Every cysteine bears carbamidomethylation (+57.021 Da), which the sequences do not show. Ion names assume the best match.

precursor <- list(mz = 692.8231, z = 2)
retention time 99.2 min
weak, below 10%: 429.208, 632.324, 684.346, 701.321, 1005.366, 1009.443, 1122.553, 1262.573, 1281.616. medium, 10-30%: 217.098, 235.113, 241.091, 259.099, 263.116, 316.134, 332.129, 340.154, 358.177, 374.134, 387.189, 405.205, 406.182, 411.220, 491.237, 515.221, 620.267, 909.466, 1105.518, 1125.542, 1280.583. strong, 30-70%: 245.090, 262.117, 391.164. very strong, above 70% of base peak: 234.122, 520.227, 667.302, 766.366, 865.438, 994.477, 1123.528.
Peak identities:
y3: 405.205
y4: 520.227
y5: 667.302
y6: 766.366
y7: 865.438
y8: 994.477
y9: 1123.528
b2: 262.117
b3: 391.164
y3-H2O: 387.189
y9-H2O: 1105.518
b2-NH3: 245.090
b3-NH3: 374.134
b6-NH3: 701.321
a2: 234.122
Candidate: NFEEVVFDEEK 99%
Modifications: none | Calculated mass: 1383.6194 Da | Precursor error: +8.8 ppm | Bonds covered: 7 of 10 | Measured neutral mass: 1383.632 Da

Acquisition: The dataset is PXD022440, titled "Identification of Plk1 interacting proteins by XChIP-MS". This sample is of Xenopus laevis origin. The protease here was trypsin. What were the spectra measured on? TripleTOF 4600.